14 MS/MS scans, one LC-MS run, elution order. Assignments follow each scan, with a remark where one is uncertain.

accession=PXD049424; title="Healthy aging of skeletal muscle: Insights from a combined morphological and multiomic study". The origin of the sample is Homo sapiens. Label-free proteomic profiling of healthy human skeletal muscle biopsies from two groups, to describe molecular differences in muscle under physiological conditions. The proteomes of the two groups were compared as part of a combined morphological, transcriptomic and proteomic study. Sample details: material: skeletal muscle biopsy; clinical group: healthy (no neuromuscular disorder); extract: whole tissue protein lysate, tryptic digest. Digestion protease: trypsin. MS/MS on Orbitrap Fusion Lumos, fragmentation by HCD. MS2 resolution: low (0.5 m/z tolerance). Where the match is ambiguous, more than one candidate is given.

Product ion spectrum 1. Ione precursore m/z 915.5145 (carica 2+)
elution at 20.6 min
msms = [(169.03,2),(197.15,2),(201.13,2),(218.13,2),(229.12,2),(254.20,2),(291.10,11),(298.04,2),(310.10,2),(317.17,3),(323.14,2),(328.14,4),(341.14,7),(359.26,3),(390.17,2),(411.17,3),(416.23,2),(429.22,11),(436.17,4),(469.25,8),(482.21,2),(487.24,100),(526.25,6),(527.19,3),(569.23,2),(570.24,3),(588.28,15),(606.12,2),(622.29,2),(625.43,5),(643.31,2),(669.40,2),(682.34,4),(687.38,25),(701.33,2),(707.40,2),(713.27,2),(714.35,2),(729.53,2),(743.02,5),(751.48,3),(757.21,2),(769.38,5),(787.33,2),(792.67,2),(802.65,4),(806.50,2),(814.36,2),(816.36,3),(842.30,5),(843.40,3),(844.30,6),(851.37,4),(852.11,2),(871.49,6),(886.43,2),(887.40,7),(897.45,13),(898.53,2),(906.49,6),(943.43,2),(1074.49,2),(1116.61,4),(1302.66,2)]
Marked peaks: 341.14 (b3), 842.30 (b8), 802.65 (y16++), 1116.61 (y11), 411.17 (b4-NH3), 843.40 (b8 iso1), 317.17 (y3), 1302.66 (y13), 886.43 (y9), 416.23 (y4), 201.13 (y2-NH3), 218.13 (y2), 943.43 (b9), 323.14 (b3-H2O)
Best match: KPDSVSVETGKDAVVVAK picked at isotope +1 [highly likely]
Formula: C79H137N21O28; Calculated monoisotopic mass: 1827.9942 Da; Backbone bonds with an ion: 9 of 17; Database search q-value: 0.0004; Protein match: Myosin-binding protein C, fast-type (MYBPC2, Q14324); Neutral mass: 1829.014 Da (M+1 peak)

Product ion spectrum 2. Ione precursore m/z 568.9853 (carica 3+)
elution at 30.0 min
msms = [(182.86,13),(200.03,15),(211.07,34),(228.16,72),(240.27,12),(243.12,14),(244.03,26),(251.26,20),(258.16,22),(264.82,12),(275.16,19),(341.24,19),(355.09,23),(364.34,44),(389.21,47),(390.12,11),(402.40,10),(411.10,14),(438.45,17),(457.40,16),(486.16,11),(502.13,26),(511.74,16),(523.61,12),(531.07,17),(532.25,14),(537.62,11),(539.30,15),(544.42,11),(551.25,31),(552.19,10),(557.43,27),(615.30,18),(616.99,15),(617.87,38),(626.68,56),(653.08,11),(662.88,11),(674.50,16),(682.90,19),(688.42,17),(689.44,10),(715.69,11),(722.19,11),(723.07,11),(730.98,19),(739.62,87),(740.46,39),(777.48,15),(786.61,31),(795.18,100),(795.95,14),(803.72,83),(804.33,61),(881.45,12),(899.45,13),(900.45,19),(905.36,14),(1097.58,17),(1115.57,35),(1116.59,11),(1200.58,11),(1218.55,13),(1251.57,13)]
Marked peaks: 739.62 (y13++), 803.72 (y14++), 228.16 (b2), 626.68 (y11++), 389.21 (y3), 211.07 (b2-NH3), 502.13 (b9++ or y4), 258.16 (y2-NH3), 900.45 (y8-NH3), 682.90 (y12++), 275.16 (y2), 341.24 (b3), 615.30 (y5), 1097.58 (y10-NH3), 1251.57 (y11), 523.61 (y9++), 390.12 (y3 iso1), 402.40 (y7++)
Best match: VQLLHS[-18.0106]QNTSLINQK [about even] / VQLLHSQNTS[-18.0106]LINQK [less likely] / VQLLHSQNT[-18.0106]SLINQK [less likely]
The doubt is over which residue is modified.
Neutral mass: 1703.934 Da

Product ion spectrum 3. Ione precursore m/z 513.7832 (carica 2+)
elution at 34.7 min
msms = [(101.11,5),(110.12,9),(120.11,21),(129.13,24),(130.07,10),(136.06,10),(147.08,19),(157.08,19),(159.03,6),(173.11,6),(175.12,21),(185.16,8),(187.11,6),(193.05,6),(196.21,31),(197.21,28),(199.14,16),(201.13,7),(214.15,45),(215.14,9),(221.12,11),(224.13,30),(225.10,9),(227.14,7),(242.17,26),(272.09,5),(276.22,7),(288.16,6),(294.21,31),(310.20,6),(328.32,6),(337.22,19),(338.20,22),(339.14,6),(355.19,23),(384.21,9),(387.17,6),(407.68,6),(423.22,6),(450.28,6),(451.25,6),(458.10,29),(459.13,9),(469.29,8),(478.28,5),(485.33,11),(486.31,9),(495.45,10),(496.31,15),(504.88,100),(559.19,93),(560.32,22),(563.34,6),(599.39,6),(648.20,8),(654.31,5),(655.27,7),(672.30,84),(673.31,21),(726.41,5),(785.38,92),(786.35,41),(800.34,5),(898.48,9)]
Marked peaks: 504.88 (precursor-H2O++), 559.19 (y5), 785.38 (y7), 672.30 (y6), 214.15 (a2), 786.35 (y7 iso1), 224.13 (b2-H2O), 458.10 (y4), 242.17 (b2), 355.19 (b3), 338.20 (b3-NH3), 560.32 (y5 iso1), 175.12 (y1), 673.31 (y6 iso1), 157.08 (y1-H2O), 337.22 (b3-H2O), 384.21 (y7-H2O++), 459.13 (y4 iso1), 898.48 (y8), 655.27 (y6-NH3), 450.28 (b4-H2O), 387.17 (y3), 654.31 (y6-H2O), 101.11 (a1), 272.09 (y2)
Best match: QLLLTADD[-18.0106]R [more likely than not] / QLLLTAD[-18.0106]DR [less likely]
The doubt is over which residue is modified.
Protein match: Fructose-bisphosphate aldolase A (ALDOA, P04075); Neutral mass: 1025.552 Da

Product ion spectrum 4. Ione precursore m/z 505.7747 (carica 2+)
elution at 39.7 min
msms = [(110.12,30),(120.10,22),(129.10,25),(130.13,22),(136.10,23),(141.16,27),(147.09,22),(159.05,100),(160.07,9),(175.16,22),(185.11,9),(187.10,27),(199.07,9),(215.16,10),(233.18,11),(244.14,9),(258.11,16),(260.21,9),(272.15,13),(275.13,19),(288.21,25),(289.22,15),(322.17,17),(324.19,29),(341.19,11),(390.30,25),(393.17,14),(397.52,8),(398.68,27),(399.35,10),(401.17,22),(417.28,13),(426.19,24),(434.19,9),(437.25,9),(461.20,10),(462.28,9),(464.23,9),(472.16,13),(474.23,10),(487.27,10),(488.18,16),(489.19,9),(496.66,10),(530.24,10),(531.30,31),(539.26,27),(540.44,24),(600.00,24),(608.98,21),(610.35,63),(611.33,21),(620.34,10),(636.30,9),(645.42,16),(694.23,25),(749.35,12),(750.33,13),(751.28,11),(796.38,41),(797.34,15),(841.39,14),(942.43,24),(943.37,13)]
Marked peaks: 159.05 (W immonium), 610.35 (y6), 796.38 (y7), 110.12 (H immonium), 187.10 (a2), 539.26 (y5), 398.68 (y7++), 129.10 (y1-H2O), 426.19 (y4), 401.17 (b3), 147.09 (y1), 611.33 (y6 iso1), 797.34 (y7 iso1), 472.16 (b4), 272.15 (y3-NH3), 215.16 (b2), 496.66 (precursor-H2O++)
Best match: [+27.9949]-SVWAIHAAK [more likely than not] / S[+27.9949]VWAIHAAK [less likely]
The doubt is over which residue is modified.
Neutral mass: 1009.535 Da

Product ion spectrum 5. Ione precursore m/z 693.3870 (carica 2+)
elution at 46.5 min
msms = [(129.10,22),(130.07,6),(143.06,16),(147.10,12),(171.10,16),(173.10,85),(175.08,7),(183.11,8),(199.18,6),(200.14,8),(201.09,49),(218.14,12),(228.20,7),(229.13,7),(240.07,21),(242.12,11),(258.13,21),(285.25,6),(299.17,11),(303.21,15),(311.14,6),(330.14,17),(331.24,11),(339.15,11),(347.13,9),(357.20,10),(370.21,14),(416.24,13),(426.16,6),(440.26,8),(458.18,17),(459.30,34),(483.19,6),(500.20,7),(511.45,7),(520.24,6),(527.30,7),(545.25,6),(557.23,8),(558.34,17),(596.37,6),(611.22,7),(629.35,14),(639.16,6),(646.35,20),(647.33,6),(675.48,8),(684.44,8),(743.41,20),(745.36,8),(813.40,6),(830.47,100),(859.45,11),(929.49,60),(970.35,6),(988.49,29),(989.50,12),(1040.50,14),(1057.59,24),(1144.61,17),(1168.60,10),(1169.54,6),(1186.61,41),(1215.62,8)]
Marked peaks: 988.49 (y8), 129.10 (y1-H2O), 646.35 (y5), 1144.61 (y10), 171.10 (b2), 143.06 (a2), 303.21 (y2), 629.35 (y5-NH3), 370.21 (a5), 416.24 (y3), 147.10 (y1), 989.50 (y8 iso1), 242.12 (b3), 859.45 (y7), 299.17 (b4), 1215.62 (y11), 745.36 (y6), 684.44 (precursor-H2O++), 970.35 (b10), 647.33 (y5 iso1), 813.40 (a9), 545.25 (y4), 285.25 (y2-H2O)
Best match: GLAGVENVTELK[+27.9949]K [highly likely]
Formula: C60H104N16O21; Calculated monoisotopic mass: 1384.7562 Da; Precursor mass error: +2.3 ppm; Backbone bonds with an ion: 11 of 12; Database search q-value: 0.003; Neutral mass: 1384.759 Da

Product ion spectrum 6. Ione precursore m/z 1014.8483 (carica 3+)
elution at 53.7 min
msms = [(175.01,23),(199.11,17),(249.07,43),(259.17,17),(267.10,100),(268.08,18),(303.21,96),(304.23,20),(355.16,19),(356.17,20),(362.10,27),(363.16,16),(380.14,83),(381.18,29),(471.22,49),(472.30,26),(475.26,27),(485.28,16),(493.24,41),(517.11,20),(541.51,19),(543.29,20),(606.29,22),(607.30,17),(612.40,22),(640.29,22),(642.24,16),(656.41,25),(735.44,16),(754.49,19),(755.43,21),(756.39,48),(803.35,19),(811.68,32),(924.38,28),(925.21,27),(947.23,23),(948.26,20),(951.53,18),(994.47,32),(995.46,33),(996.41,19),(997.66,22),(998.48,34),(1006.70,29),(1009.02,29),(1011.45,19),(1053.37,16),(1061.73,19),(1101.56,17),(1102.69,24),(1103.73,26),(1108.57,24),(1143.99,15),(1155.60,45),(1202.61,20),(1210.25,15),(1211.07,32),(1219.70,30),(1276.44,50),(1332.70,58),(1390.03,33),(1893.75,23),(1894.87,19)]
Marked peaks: 267.10 (b2), 303.21 (y2), 380.14 (b3), 249.07 (b2-H2O), 493.24 (b4), 995.46 (y8), 1009.02 (precursor-H2O+++), 381.18 (b3 iso1), 362.10 (b3-H2O), 475.26 (b4-H2O), 1108.57 (y9), 947.23 (y17++), 175.01 (y1), 1893.75 (y17), 612.40 (y5-H2O), 606.29 (b5), 1894.87 (y17 iso1), 996.41 (y8 iso1), 1011.45 (y18++), 259.17 (y4++), 1210.25 (y21-H2O++)
Best match: EHIIIQWTKPESDGGNEISN[+0.9840]YLVDKR [about even] / EHIIIQWTKPESDGGNEISNYLVDKR picked at isotope +1 [less likely] / EHIIIQWTKPESDGGN[+0.9840]EISNYLVDKR [less likely] / EHIIIQ[+0.9840]WTKPESDGGNEISNYLVDKR [less likely]
Neutral mass: 3041.523 Da

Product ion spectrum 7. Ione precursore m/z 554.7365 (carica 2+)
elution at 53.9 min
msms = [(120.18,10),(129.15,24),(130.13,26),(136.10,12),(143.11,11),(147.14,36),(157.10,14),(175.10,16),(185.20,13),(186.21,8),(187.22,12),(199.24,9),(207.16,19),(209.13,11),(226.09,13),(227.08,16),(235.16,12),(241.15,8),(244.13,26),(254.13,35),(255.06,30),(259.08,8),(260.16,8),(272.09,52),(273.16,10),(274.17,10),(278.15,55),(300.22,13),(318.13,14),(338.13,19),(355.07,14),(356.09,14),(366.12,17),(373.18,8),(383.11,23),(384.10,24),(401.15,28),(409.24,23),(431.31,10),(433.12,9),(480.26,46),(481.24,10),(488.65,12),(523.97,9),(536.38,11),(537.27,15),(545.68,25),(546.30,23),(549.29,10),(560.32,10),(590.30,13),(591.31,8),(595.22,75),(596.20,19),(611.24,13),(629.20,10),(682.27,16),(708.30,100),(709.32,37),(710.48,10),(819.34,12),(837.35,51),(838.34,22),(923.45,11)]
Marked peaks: 708.30 (y6), 595.22 (y5), 278.15 (y2), 272.09 (b2), 837.35 (y7), 480.26 (y4), 709.32 (y6 iso1), 147.14 (y1), 254.13 (b2-H2O), 401.15 (b3), 244.13 (a2), 130.13 (y1-NH3), 545.68 (precursor-H2O++), 384.10 (b3-NH3), 129.15 (y1-H2O), 383.11 (b3-H2O), 409.24 (y3), 838.34 (y7 iso1), 596.20 (y5 iso1), 682.27 (b6-H2O), 611.24 (b5-H2O), 819.34 (y7-H2O), 143.11 (b1), 481.24 (y4 iso1), 629.20 (b5), 373.18 (a3)
Best match: [+27.9949]-NEELDAMMK [more likely than not]
Neutral mass: 1107.458 Da

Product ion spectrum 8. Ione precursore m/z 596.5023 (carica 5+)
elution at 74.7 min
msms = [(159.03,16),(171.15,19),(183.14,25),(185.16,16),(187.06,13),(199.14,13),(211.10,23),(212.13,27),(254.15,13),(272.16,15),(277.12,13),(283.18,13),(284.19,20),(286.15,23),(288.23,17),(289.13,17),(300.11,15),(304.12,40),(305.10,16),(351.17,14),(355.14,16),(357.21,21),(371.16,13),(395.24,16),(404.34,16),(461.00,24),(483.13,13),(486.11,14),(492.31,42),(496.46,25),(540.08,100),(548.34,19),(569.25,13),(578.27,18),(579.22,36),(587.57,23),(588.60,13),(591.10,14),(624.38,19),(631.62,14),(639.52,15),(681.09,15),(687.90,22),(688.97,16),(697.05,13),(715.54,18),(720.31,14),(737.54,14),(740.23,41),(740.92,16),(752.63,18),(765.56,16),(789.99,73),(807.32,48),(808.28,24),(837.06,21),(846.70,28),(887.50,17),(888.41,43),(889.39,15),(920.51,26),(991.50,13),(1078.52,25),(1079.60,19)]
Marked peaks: 540.08 (y10++), 807.32 (y7), 492.31 (y4), 920.51 (y8), 1078.52 (y10), 496.46 (y9++), 461.00 (y8++), 808.28 (y7 iso1), 286.15 (b3), 687.90 (b14++), 357.21 (b4), 284.19 (y2), 1079.60 (y10 iso1), 171.15 (b2), 355.14 (y3), 404.34 (y7++), 639.52 (b13++ or y18+++), 720.31 (y6), 737.54 (y14++), 991.50 (y9)
Best match: VADALTNAVAHVDD[-18.0106]MPNALSALSDLHAHK [about even] / VADALTNAVAHVD[-18.0106]DMPNALSALSDLHAHK [less likely] / VADALT[-18.0106]NAVAHVDDMPNALSALSDLHAHK [less likely]
The doubt is over which residue is modified.
Protein match: Hemoglobin subunit alpha (HBA1, P69905); Neutral mass: 2977.475 Da

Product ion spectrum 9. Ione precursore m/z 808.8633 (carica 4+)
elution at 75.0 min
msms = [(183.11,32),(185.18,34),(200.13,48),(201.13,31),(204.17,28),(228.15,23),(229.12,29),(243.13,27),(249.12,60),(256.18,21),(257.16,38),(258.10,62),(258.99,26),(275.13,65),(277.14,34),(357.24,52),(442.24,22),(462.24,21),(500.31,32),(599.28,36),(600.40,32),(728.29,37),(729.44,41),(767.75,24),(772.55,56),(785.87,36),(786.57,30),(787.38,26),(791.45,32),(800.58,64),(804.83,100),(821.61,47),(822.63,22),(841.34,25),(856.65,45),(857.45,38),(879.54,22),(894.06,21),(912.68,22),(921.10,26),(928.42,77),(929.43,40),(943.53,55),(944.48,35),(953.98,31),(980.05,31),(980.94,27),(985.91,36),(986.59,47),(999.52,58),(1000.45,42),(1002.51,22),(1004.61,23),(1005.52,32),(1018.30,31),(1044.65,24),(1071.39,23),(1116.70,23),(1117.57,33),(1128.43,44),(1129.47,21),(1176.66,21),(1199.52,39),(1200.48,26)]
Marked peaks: 928.42 (y8), 999.52 (y9), 357.24 (b3), 200.13 (a2), 821.61 (y15++), 1128.43 (y10), 1000.45 (y9 iso1), 729.44 (y13++), 929.43 (y8 iso1), 1199.52 (y11), 728.29 (y6), 785.87 (y14++), 599.28 (y5), 1117.57 (b17++), 204.17 (y2), 243.13 (b4++), 1200.48 (y11 iso1), 921.10 (y17++), 841.34 (y7), 228.15 (b2), 1002.51 (y24+++), 879.54 (b13-H2O++), 462.24 (y4), 1129.47 (y10 iso1)
Best match: QVEQEKC[+305.0682]ELQAALEEAEASLEHEEGK [about even] / QVEQEKC[+305.0682]EIQAALEEAEASLEHEEGK [about even]
Mass alone cannot separate the I and L versions.
Neutral mass: 3231.424 Da

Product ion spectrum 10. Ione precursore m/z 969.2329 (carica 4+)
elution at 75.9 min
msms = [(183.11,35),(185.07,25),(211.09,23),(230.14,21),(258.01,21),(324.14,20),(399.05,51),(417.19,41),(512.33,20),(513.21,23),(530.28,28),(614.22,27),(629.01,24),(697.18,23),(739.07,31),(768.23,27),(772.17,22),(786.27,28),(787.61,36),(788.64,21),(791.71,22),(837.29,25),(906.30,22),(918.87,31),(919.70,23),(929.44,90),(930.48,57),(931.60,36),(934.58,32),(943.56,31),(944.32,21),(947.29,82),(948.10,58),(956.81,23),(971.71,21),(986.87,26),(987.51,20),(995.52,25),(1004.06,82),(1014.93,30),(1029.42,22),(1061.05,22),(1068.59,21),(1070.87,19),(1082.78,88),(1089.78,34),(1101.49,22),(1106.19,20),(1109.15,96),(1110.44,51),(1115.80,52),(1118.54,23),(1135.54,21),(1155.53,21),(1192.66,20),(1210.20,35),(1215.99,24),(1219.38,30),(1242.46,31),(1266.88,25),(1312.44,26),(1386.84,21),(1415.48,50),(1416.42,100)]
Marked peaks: 1109.15 (y19++), 1082.78 (y29+++), 1004.06 (y17++), 1115.80 (y30+++), 1415.48 (y26++), 417.19 (b4), 934.58 (b18++), 918.87 (y15++), 786.27 (b15++), 530.28 (b5), 986.87 (y27+++), 1101.49 (b21++), 512.33 (b5-H2O)
Best match: ETADLVWTKPLSDGGSPILGYVVEC[+57.0215]QKPGTAQWN[+0.9840]R [less likely] / ETADLVWTKPLSDGGSPILGYVVEC[+57.0215]QKPGTAQ[+0.9840]WNR [less likely] / ETADLVWTKPLSDGGSPILGYVVEC[+57.0215]Q[+0.9840]KPGTAQWNR [less likely]
The doubt is over which residue is modified.
Protein match: Titin (TTN, Q8WZ42); Neutral mass: 3872.902 Da

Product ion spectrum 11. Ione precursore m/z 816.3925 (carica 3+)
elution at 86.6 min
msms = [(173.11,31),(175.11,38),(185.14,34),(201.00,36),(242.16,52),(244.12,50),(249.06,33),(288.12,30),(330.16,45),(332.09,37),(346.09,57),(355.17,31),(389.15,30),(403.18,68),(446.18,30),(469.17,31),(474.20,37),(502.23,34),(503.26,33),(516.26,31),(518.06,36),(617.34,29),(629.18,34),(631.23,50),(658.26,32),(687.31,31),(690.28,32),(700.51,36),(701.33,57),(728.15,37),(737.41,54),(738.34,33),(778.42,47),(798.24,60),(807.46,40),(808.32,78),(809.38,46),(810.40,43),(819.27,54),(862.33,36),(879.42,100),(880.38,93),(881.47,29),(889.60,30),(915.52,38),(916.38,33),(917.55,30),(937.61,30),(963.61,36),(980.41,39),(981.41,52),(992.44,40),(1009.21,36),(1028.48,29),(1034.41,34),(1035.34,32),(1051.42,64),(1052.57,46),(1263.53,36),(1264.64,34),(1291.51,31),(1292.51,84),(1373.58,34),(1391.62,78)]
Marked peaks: 879.42 (y8), 631.23 (y6), 778.42 (y7), 992.44 (y9), 175.11 (y1), 728.15 (b12++)
Best match: EDYQIESSIDFQITFQSGIAR [highly likely]
Formula: C108H163N27O38; Calculated monoisotopic mass: 2446.1652 Da; Precursor mass error: -3.9 ppm; Backbone bonds with an ion: 5 of 20; Neutral mass: 2446.156 Da

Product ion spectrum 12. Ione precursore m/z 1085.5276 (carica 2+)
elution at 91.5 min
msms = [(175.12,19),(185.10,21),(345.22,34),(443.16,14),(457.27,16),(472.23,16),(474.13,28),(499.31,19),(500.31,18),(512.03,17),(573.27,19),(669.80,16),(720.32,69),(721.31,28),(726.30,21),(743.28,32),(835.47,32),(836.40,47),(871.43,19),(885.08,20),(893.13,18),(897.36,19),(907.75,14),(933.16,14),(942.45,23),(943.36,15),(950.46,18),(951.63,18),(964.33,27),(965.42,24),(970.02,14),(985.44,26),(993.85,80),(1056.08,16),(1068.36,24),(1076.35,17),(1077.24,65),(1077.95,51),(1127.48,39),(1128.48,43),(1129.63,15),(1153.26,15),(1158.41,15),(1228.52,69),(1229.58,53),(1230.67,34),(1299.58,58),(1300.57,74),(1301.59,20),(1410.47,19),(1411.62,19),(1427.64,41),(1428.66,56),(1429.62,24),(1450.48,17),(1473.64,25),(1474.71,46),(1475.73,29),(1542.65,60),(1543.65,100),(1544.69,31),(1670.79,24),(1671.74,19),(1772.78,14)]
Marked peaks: 993.85 (y17++), 720.32 (y6), 1228.52 (y10), 1542.65 (y13), 1299.58 (y11), 1229.58 (y10 iso1), 836.40 (y14++), 1427.64 (y12), 1127.48 (y9), 345.22 (y3), 835.47 (y7), 743.28 (b7), 721.31 (y6 iso1), 474.13 (y4), 964.33 (y8), 1670.79 (y14), 942.45 (b9), 185.10 (b2), 726.30 (b7-NH3), 175.12 (y1), 1671.74 (y14 iso1), 871.43 (b8), 573.27 (y5), 893.13 (y15++), 1076.35 (precursor-H2O++), 1450.48 (b13), 472.23 (a5), 457.27 (y4-NH3), 943.36 (b9 iso1)
Best match: AISNNKDQATYEDFVEGLR [almost certain]
Formula: C93H144N26O34; Calculated monoisotopic mass: 2169.0338 Da; Precursor mass error: +3.1 ppm; Backbone bonds with an ion: 15 of 18; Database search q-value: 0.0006; Protein match: Myosin light chain 1/3, skeletal muscle isoform (MYL1, P05976); Neutral mass: 2169.041 Da

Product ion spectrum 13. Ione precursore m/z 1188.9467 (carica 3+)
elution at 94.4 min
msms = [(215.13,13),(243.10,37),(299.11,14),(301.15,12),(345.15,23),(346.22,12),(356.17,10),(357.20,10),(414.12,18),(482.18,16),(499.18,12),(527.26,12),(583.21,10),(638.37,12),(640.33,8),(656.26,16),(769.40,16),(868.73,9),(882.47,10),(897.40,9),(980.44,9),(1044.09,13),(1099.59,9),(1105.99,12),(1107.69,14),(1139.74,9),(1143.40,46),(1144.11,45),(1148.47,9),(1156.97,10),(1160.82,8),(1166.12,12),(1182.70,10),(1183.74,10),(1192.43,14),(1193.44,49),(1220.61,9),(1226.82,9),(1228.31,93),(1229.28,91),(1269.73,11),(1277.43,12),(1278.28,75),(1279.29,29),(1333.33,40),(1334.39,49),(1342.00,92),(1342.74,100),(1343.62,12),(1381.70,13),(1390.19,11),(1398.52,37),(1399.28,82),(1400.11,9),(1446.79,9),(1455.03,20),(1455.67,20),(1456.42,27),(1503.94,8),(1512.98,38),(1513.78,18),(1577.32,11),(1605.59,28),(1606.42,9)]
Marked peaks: 1228.31 (y21++), 1342.00 (y23++), 1278.28 (y22++), 1193.44 (y20++), 1143.40 (y19++), 1333.33 (y23-H2O++), 1512.98 (y26++), 243.10 (b2), 1398.52 (y24++), 1605.59 (y28++), 345.15 (y3), 1455.67 (y25++), 656.26 (b6), 482.18 (y4), 769.40 (b7), 215.13 (a2), 1044.09 (y17++), 1381.70 (y11), 882.47 (b8), 356.17 (b3), 583.21 (y5), 1503.94 (y26-H2O++), 640.33 (b12++)
Best match: LEIGQDLIQVAVAQYADTVRPEFYFN[+0.9840]THPTK [more likely than not] / LEIGQDLIQVAVAQYADTVRPEFYFNTHPTK picked at isotope +1 [less likely]
The 1 Da shift has two readings: isotope or deamidation.
Neutral mass: 3563.818 Da

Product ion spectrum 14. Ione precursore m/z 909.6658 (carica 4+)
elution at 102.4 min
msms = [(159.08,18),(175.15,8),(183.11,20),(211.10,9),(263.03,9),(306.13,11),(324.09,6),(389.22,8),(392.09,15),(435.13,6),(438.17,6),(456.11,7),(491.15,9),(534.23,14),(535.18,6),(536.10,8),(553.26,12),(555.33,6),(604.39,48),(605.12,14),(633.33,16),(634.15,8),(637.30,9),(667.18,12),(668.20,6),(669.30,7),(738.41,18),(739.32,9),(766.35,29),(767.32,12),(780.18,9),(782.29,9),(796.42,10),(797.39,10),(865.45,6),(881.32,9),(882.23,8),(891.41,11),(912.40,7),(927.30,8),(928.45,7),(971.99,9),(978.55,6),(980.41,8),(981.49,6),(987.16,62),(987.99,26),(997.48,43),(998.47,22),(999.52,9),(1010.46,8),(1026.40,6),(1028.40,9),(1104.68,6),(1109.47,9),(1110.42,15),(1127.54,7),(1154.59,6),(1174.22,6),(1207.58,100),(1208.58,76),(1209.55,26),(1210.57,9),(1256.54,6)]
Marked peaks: 1207.58 (y10), 1208.58 (y10 iso1), 987.16 (y18++), 604.39 (y10++), 997.48 (y8), 159.08 (W immonium), 633.33 (y5), 1110.42 (y9 or b10-NH3), 392.09 (b3), 534.23 (y4), 306.13 (y2), 796.42 (y6), 637.30 (a6), 491.15 (b4), 1109.47 (b10-H2O), 263.03 (b2), 780.18 (b7), 634.15 (y5 iso1), 927.30 (b8), 980.41 (y8-NH3), 175.15 (y1), 535.18 (y4 iso1), 435.13 (y3), 1256.54 (b11-H2O), 1026.40 (b9), 981.49 (y8-NH3 iso1)
Best match: FDEVSSDFVTFSWDPPENDGGVPISNYVVEMR picked at isotope +1 [almost certain]
Formula: C163H232N38O55S; Calculated monoisotopic mass: 3633.6246 Da; Backbone bonds with an ion: 15 of 31; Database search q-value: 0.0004; Protein match: Titin (TTN, Q8WZ42); Neutral mass: 3634.634 Da (M+1 peak)